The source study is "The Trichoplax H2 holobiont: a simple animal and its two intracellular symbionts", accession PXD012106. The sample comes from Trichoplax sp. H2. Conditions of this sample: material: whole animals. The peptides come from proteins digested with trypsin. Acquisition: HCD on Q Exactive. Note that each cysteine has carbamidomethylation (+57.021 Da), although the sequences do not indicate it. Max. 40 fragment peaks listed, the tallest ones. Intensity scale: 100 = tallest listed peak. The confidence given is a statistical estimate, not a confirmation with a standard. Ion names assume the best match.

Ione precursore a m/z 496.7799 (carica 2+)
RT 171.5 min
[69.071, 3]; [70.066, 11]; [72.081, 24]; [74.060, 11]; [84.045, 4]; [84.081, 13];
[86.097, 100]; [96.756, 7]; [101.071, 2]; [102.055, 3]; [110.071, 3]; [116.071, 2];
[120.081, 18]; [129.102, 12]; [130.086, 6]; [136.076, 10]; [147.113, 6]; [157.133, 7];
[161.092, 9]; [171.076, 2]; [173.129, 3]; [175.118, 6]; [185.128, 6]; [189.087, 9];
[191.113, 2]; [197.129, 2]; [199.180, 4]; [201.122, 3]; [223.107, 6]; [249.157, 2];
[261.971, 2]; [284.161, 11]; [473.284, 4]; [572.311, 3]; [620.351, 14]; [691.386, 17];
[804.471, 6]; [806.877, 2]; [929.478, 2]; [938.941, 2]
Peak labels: 175.118 y1, 473.284 y4, 620.351 y5, 691.386 y6, 804.471 y7, 189.087 b2, 171.076 b2-H2O, 284.161 b3-H2O, 74.060 a1, 161.092 a2, 157.133 int LA-CO, 173.129 int SL-CO, 185.128 int LA, 201.122 int SL, 86.097 Imm-L/I, 120.081 Imm-F
Candidate sequences:
  TSLAFLNAR	0.99
Modifications: none; Elemental formula: C44H73N13O13; Mass error: +0.2 ppm; Matched intensity: 63%; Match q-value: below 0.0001; Protein: glycerol-3-phosphate dehydrogenase (TRIADDRAFT_64277, B3S890); Protein positions: 530-538; Observed mass: 991.545 Da